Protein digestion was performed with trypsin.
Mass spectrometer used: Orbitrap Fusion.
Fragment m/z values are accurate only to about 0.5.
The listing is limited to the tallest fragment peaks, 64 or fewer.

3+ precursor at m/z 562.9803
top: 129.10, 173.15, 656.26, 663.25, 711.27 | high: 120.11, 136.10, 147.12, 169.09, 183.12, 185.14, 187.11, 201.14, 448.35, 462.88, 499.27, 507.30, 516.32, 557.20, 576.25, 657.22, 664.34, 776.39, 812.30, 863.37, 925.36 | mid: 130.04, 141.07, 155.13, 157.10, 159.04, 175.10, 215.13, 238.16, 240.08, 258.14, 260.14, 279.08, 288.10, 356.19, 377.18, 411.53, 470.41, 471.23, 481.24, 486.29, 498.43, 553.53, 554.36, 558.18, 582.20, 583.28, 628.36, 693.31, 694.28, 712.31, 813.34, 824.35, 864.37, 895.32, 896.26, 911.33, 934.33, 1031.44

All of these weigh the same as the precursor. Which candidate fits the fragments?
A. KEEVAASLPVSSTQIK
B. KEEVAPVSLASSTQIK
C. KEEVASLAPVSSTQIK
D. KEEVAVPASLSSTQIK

D, KEEVAVPASLSSTQIK. Totals of matched b and y ions: 12 for A, 11 for B, 11 for C and 18 for D.

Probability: 99%
Peak annotations: y1 at 147.12 | y2 at 260.14 | y5 at 576.25 | y6 at 663.25 | y7 at 776.39 | y8 at 863.37 | y10 at 1031.44 | y10++ at 516.32 | b2 at 258.14 | b4 at 486.29 | b5++ at 279.08 | b6 at 656.26 | b7++ at 377.18 | b8 at 824.35 | b9 at 911.33 | y1-H2O at 129.10 | b2-H2O at 240.08 | b6 iso1 at 657.22 | y6 iso1 at 664.34 | y8 iso1 at 864.37